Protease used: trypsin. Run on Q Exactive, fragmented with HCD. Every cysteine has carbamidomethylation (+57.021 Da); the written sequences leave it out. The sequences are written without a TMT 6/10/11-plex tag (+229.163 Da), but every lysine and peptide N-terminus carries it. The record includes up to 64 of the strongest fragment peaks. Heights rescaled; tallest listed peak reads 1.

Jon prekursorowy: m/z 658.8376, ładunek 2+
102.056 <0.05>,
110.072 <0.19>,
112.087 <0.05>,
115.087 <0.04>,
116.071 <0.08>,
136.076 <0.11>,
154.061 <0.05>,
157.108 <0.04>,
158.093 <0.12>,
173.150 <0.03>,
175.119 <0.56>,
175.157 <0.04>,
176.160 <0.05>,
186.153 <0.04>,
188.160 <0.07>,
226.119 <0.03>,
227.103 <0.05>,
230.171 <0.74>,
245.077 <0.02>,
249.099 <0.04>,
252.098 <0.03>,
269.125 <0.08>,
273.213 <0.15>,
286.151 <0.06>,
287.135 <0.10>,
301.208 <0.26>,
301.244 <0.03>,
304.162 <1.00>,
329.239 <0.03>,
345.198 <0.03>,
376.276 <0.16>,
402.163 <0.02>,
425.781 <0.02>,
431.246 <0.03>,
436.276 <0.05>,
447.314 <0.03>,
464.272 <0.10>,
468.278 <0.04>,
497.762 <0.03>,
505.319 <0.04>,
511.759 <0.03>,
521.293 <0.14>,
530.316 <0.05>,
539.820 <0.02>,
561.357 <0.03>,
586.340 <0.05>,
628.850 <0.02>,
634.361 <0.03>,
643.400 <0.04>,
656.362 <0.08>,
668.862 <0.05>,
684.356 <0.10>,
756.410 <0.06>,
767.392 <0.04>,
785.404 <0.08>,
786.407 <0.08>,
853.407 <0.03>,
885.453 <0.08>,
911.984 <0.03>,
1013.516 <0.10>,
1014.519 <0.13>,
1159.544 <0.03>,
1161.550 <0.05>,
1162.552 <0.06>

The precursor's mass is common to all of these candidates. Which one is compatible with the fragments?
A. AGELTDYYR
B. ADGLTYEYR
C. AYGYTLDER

Which one? C, AYGYTLDER.

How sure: 99%
Identified fragments:
y2	304.16
intact tag	230.17
y1	175.12
b1	301.21
a1	273.21
b3	521.29
y1-NH3	158.09
Imm-Y	136.08
b2	464.27
b4	684.36
b7	1013.52
y2-NH3	287.14
b5	785.40
a4	656.36
y2-H2O	286.15
a2	436.28
Imm-R-NH3	112.09
Imm-E	102.06
b5-H2O	767.39
y1-H2O	157.11
y7	853.41
y3-NH3	402.16
int DE	245.08